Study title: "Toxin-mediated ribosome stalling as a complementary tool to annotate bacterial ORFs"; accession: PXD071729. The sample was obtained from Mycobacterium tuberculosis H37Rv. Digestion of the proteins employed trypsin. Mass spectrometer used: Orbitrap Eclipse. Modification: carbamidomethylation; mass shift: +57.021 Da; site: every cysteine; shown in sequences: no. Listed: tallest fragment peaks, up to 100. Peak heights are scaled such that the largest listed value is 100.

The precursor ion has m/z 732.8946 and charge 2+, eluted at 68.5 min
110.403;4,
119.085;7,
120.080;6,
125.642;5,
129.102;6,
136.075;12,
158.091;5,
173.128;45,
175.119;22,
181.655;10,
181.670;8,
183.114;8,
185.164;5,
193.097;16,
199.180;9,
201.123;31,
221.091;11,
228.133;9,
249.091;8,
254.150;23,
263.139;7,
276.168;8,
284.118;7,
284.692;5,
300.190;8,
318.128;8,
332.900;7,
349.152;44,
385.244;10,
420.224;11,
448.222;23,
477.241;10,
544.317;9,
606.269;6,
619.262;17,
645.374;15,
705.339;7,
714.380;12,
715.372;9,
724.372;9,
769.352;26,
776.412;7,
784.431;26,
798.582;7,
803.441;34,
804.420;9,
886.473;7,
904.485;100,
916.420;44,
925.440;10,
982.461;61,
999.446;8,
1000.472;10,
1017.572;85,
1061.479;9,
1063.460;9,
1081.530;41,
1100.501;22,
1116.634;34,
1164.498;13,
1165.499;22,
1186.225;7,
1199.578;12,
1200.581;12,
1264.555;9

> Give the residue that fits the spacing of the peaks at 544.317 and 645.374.
The peaks are 101.057 apart, matching threonine (T) with residue mass 101.048.

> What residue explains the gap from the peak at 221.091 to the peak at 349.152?
Gap of 128.061 observed, consistent with residue mass 128.059 for glutamine (Q).

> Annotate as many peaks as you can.
m/z 175.119: y1 +R
m/z 544.317: y6
m/z 645.374: y7 +T
m/z 803.441: y9 +AS
m/z 904.485: y10 +T
m/z 1017.572: y11 +I
m/z 1116.634: y12 +V
m/z 221.091: b2 +GY
m/z 349.152: b3 +Q
m/z 448.222: b4 +V
m/z 158.091: y1-NH3
m/z 714.380: y8-H2O
m/z 886.473: y10-H2O
m/z 715.372: b7-H2O
m/z 193.097: a2
m/z 420.224: a4
m/z 724.372: parent-NH3 2+
m/z 228.133: internal-QV
m/z 385.244: internal-VITA
m/z 136.075: immonium Y

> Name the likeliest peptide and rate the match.
GYQVITASTGAGALR (confident, 99%)
Apparently also in the isolation window: TVVTM(+15.99)FYENSTR (2+, m/z 732.35): b2 201.123, y2 276.168, b3 300.190, y4 477.241, y6 769.352, y7 916.420, y8 1063.460, y9 1164.498